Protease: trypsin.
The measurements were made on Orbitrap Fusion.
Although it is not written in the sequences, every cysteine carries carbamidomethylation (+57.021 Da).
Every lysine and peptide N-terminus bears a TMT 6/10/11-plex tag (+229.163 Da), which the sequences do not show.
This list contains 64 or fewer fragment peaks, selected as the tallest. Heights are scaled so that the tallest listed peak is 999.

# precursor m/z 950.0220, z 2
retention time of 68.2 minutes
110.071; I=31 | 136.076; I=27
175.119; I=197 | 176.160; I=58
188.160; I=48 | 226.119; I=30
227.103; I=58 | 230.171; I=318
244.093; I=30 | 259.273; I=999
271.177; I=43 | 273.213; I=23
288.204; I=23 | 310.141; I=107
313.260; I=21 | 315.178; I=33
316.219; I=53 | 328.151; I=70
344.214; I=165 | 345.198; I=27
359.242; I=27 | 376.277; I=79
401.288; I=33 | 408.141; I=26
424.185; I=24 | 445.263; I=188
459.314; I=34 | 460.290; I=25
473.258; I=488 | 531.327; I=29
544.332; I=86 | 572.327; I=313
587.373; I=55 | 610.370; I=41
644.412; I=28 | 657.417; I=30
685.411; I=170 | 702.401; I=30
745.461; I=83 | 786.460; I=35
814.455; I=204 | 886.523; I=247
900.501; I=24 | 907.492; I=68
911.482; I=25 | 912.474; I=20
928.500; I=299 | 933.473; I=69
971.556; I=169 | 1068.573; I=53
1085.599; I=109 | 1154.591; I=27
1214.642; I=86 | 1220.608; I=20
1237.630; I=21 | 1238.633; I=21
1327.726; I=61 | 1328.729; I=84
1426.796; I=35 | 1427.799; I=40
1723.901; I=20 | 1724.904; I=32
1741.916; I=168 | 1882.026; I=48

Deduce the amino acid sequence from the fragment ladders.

For precursor m/z 950.0220 and charge 2+: neutral mass 1898.029 Da.

The y ladder begins at 19.018 (water plus a proton) and is read from the C-terminus:
y1 175.119: +156.101 = R
y2 288.204: +113.085 = L/I
y3 359.242: +71.038 = A
y4 460.290: +101.048 = T
y5 531.327: +71.037 = A
y6 644.412: +113.085 = L/I
y7 745.461: +101.049 = T
y9 971.556: +226.095 = a gap, perhaps E + P
y10 1085.599: +114.043 = N
y11 1214.642: +129.043 = E
y12 1327.726: +113.084 = L/I
y13 1426.796: +99.070 = V
Between the last y ion and the whole peptide (MH+): 472.24 = a gap, perhaps D + Q, or E + N, after taking off the terminal +229.16

b ladder, read from the N-terminal end, beginning with a proton (1.007):
b1 344.214: +343.207 = N with the terminal +229.16
b2 473.258: +129.044 = E
b3 572.327: +99.069 = V
b4 685.411: +113.084 = L/I
b5 814.455: +129.044 = E
b6 928.500: +114.045 = N
b8 1154.591: +226.091 = a gap, perhaps E + P

From these steps alone: NEVLEN[226.091 Da]TLATALR. L = Leu or Ile.

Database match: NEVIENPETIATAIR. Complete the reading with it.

226.091 Da is PE, whose residues add up to 226.095.
Calculated mass 1898.031 Da; observed 1898.029 Da.

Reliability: confident
Marked peaks:
175.119,y(1)
227.103,PE internal
230.171,cleaved tag
244.093,EN internal
271.177,y(2)-NH3
288.204,y(2)
310.141,PET-H2O internal
316.219,a(1)
328.151,PET internal
344.214,b(1)
359.242,y(3)
445.263,a(2)
460.290,y(4)
473.258,b(2)
531.327,y(5)
544.332,a(3)
572.327,b(3)
644.412,y(6)
657.417,a(4)
685.411,b(4)
745.461,y(7)
786.460,a(5)
814.455,b(5)
900.501,a(6)
928.500,b(6)
971.556,y(9)
1068.573,y(10)-NH3
1085.599,y(10)
1154.591,b(8)
1214.642,y(11)
1237.630,b(9)-H2O
1238.633,b(9)-H2O isotope
1327.726,y(12)
1328.729,y(12) isotope
1426.796,y(13)
1427.799,y(13) isotope